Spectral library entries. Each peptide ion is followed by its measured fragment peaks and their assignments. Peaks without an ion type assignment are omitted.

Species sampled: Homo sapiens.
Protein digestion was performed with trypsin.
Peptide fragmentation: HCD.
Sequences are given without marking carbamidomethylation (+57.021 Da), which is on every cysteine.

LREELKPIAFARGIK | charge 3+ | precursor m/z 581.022
102.055 10 immonium E
120.081 36 immonium F
129.102 100 y1-H2O
130.086 32 y1-NH3
147.113 46 y1
183.150 45 int(PI-CO)
211.144 15 int(PI)
253.167 6 b2-NH3
260.198 7 y2
433.759 28 b7(2+)
486.803 69 y9(2+)
511.253 6 b4-NH3
528.279 28 b4
544.354 9 y5
575.346 9 prec-NH3(3+)
613.370 10 a5
641.364 45 b5
691.427 30 y6
762.463 82 y7
769.459 85 b6
797.979 6 b14(2+)
875.549 19 y8
972.598 34 y9
Conf.: 99%

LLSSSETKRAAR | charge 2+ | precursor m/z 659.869
175.119 18 y1
199.180 61 a2
227.175 31 b2
230.149 2 int(TK)
296.196 3 b3-H2O
314.208 7 b3
459.754 11 y8(2+)
473.283 17 y4
503.270 20 y9(2+)
537.779 9 y10-H2O(2+)
538.273 3 y10-NH3(2+)
538.773 3 y10-NH3(2+) M+1
546.786 92 y10(2+)
594.325 6 y11-H2O(2+)
601.379 13 y5
603.327 41 y11(2+)
650.865 20 prec-H2O(2+)
702.424 26 y6
831.469 15 y7
918.500 25 y8
1005.526 28 y9
1074.557 3 y10-H2O
1092.564 100 y10
1205.643 3 y11
Conf.: 90%

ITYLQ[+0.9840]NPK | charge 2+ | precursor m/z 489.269
129.103 20 y1-H2O
130.087 17 y1-NH3
136.076 35 immonium Y
147.113 20 y1
187.144 50 a2
197.129 5 b2-H2O
215.140 29 b2
226.155 5 y2-H2O
237.124 14 int(TY-CO)
244.165 35 y2
249.159 16 int(YL-CO)
265.118 5 int(TY)
277.155 9 int(YL)
341.182 13 y3-NH3
358.210 22 y3
360.193 5 b3-H2O
378.203 4 b3
382.200 3 y6(2+)
469.240 9 y4-H2O
470.230 4 y4-NH3
487.251 21 y4
520.240 3 int(YLQ[+0.9840]N)
600.337 34 y5
763.401 100 y6
831.432 12 b7
846.427 4 y7-H2O
864.445 51 y7
Conf.: 98%